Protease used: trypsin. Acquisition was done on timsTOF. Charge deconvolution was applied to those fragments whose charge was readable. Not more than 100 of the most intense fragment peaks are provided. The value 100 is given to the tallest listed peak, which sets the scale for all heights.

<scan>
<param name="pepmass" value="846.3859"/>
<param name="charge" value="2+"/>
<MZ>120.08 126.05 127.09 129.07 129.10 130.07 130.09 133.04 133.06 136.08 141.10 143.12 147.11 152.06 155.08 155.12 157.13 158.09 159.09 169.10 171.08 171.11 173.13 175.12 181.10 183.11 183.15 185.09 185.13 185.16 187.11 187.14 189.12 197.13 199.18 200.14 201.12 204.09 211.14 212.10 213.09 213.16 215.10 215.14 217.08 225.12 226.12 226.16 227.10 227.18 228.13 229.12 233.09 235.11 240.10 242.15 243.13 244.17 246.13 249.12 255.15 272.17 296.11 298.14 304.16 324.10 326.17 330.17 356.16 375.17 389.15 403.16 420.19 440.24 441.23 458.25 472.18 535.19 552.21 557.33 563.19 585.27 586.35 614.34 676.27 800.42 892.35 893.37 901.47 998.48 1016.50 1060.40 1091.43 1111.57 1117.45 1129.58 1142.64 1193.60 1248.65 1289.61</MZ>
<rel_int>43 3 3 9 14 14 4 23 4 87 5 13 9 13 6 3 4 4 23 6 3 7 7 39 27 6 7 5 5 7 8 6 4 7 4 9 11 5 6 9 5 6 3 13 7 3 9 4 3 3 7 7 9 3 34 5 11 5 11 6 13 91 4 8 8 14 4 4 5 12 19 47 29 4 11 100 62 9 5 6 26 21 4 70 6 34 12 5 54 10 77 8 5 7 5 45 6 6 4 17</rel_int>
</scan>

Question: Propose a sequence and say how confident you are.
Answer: (-17.03)-QQYC(+57.02)LDTWGVWPR
Certainty: firm, 99%
Not ruled out: none

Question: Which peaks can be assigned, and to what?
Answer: 458.25 (y3); 272.17 (y2); 136.08 (imm(Y)); 1016.50 (y8); 614.34 (y5); 901.47 (y7); 403.16 (b3); 1129.58 (y9); 175.12 (y1); 800.42 (y6); 240.10 (b2); 563.19 (b4); 133.04 (imm(C(cam))); 159.09 (imm(W)); 389.15 (int. C(+57.02)LD); 1289.61 (y10); 324.10 (int. YC(+57.02)); 255.15 (y2-NH3); 375.17 (a3); 892.35 (b7); 201.12 (int. LD-CO); 441.23 (y3-NH3); 998.48 (y8-H2O); 535.19 (a4); 212.10 (a2); 229.12 (int. LD); 1111.57 (y9-H2O); 217.08 (int. DT); 676.27 (b5); 552.21 (int. YC(+57.02)LD); 1117.45 (b9-H2O); 440.24 (y3-H2O); 158.09 (y1-NH3); 296.11 (int. YC(+57.02)-CO); 330.17 (int. LDT)

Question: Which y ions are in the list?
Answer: y1, y2, y3, y5, y6, y7, y8, y9 and y10.

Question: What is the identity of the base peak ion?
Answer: The peak at m/z 458.25 is the ion y3, which here means the last 3 residues (WPR), charge 1+.

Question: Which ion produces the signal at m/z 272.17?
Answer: The peak at m/z 272.17 comes from y2, that is, the last 2 residues (PR), charge 1+.